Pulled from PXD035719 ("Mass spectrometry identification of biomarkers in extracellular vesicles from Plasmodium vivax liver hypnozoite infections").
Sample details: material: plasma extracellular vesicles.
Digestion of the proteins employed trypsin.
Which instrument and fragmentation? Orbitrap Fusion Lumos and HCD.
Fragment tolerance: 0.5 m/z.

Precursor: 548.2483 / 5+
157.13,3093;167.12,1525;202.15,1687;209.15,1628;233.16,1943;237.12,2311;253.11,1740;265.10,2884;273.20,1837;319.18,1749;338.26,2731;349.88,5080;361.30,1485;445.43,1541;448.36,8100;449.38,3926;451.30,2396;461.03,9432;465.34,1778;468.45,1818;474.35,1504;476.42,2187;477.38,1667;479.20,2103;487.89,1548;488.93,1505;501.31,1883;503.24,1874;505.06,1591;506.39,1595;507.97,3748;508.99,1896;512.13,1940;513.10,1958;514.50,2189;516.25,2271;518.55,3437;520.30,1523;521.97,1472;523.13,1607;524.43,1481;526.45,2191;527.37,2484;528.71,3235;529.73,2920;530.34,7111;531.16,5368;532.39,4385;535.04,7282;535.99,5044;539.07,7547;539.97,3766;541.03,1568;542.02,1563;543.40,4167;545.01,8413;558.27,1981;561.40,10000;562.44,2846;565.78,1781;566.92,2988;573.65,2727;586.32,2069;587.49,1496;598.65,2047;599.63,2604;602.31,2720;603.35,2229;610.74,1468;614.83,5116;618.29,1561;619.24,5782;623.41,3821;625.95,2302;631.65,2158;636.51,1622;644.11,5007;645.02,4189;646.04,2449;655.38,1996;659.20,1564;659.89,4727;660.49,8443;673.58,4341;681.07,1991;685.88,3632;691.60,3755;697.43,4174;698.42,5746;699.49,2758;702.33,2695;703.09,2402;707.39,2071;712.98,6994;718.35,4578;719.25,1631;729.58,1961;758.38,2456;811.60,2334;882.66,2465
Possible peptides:
1. TM(diox)EAHPYSTM(ox)HNSNNYLHLSVSR, 80%
Precursor neutral mass: 2736.205 Da
Annotated peaks:
* 157.13 = y1-18
* 237.12 = a2
* 265.10 = b2
* 361.30 = y3
* 448.36 = y4
* 465.34 = b4
* 561.40 = y5
* 562.44 = y5 iso1
* 602.31 = b5
* 698.42 = y6
* 699.49 = y6 iso1
* 702.33 = y12^2
* 712.98 = y18^3
* 811.60 = y7
* 882.66 = b15^2